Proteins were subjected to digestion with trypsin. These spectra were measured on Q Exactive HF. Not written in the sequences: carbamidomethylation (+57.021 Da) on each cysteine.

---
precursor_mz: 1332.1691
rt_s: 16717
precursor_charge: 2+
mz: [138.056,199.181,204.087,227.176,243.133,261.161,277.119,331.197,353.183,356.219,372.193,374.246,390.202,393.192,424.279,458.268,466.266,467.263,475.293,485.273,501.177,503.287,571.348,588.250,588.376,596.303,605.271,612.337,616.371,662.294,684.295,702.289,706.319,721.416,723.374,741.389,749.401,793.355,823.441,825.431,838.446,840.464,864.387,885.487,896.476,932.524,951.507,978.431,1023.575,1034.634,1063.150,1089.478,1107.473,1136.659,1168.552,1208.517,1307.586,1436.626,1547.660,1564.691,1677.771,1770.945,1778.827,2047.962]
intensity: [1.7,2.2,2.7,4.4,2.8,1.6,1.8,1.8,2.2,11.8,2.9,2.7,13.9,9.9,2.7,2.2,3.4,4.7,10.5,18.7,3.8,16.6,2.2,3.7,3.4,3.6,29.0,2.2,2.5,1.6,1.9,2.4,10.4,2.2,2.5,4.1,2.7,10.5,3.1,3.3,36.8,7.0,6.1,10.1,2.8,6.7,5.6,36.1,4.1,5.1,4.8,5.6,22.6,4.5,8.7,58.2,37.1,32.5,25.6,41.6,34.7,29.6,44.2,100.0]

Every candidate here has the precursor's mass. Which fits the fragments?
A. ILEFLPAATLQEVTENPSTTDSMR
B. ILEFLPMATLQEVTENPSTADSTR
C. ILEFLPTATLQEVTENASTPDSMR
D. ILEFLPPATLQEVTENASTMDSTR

C (ILEFLPTATLQEVTENASTPDSMR).

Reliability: 99%
Assigned peaks: 199.181 -> a2+; 227.176 -> b2+; 243.133 -> int LE; 261.161 -> int FL; 277.119 -> int EF; 356.219 -> b3+; 372.193 -> int LEF-H2O; 390.202 -> int LEF; 393.192 -> y3+; 475.293 -> a4+; 485.273 -> b4-H2O+; 503.287 -> b4+; 588.250 -> y5-NH3+; 588.376 -> a5+; 605.271 -> y5+; 612.337 -> int PTATLQ; 616.371 -> b5+; 706.319 -> y6+; 793.355 -> y7+; 864.387 -> y8+; 978.431 -> y9+; 1107.473 -> y10+; 1208.517 -> y11+; 1307.586 -> y12+; 1436.626 -> y13+; 1547.660 -> y14-NH3+; 1564.691 -> y14+; 1677.771 -> y15+; 1778.827 -> y16+; 2047.962 -> y19+